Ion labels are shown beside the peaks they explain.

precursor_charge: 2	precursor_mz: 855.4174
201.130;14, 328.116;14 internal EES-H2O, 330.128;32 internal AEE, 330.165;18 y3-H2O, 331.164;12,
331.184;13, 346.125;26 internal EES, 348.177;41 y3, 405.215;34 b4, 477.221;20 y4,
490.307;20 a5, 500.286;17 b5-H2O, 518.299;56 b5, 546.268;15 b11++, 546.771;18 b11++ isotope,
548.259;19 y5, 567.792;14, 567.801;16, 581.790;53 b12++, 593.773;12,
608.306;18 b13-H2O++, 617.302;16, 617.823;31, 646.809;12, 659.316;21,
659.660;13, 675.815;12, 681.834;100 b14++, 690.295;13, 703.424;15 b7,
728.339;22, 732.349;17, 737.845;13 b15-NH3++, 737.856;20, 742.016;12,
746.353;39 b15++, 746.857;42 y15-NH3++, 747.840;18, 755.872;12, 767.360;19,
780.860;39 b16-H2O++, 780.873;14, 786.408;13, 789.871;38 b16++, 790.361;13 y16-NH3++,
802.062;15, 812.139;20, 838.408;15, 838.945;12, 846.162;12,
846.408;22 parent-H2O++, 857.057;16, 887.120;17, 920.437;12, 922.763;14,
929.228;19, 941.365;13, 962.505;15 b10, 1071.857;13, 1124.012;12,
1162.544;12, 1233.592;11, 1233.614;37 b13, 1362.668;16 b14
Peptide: LSFGIKGGSDEAAEESL
Probability: 99%
Chemical formula: C73H116N18O29
Calculated mass: 1708.8156 Da
Mass error: +2.7 ppm
Bonds covered: 10 of 16
Measured neutral mass: 1708.820 Da
Stretches of unproven order: L1-G4, K6-G7, G8-D10

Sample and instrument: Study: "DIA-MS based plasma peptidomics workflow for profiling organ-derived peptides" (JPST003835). The biological source of the sample is Mus musculus. Experimental condition: material: muscle; extract: endogenous peptide extract. There was no protease digestion in this experiment. Instrument of acquisition: timsTOF HT.